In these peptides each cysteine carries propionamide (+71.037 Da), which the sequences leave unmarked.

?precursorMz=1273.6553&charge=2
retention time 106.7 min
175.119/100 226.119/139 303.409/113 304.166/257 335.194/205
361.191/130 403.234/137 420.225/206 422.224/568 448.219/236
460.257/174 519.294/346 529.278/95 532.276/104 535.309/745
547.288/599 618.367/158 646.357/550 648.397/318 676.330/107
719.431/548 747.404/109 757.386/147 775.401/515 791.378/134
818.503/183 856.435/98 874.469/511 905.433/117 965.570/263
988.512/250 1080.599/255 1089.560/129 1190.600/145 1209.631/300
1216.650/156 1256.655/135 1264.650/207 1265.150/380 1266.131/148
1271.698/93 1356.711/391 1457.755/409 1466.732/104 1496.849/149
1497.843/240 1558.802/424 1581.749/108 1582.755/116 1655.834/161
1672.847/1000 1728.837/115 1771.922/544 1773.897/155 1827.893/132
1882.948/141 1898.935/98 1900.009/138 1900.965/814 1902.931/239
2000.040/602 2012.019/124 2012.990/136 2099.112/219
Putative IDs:
- DKGFVVEVNTTFEDFVAIISSTK (very strong, 99%)
Modified residues: none | Cleavages seen: 17 of 22 | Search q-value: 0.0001 | Protein: Pre-mRNA-processing factor 40 homolog A (PRPF40A, O75400) | Residues: 685-707 | Protein's organism: Homo sapiens | Observed mass: 2545.296 Da
Labelled peaks: 226.12 -> b2-H2O, 304.17 -> internal GFV, 335.19 -> y3, 403.23 -> internal GFVV, 420.23 -> a4, 422.22 -> y4, 448.22 -> b4, 519.29 -> a5, 529.28 -> b5-H2O, 535.31 -> y5, 547.29 -> b5, 618.37 -> a6, 646.36 -> b6, 648.40 -> y6, 719.43 -> y7, 747.40 -> a7, 757.39 -> b7-H2O, 775.40 -> b7, 791.38 -> b14 2+, 818.50 -> y8, 874.47 -> b8, 905.43 -> b16-H2O 2+, 965.57 -> y9, 988.51 -> b9, 1080.60 -> y10, 1089.56 -> b10, 1190.60 -> b11, 1209.63 -> y11, 1264.65 -> parent-H2O 2+, 1265.15 -> parent-NH3 2+, 1356.71 -> y12, 1457.76 -> y13, 1466.73 -> b13, 1558.80 -> y14, 1581.75 -> b14, 1582.76 -> b14 isotope, 1655.83 -> y15-NH3, 1672.85 -> y15, 1728.84 -> b15, 1771.92 -> y16, 1827.89 -> b16, 1882.95 -> y17-H2O, 1898.94 -> b17, 1900.97 -> y17, 2000.04 -> y18, 2012.02 -> b18, 2099.11 -> y19

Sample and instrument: Taxonomy: Homo sapiens. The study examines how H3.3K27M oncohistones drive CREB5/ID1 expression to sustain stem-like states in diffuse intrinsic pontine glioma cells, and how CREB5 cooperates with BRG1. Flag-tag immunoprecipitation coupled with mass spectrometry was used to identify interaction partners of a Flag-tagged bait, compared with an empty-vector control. Recorded for this sample: material: anti-Flag immunoprecipitate from whole-cell lysate; extract: Flag affinity pull-down, SDS-PAGE gel bands. The digesting enzyme was trypsin. Acquisition: HCD on Q Exactive HF.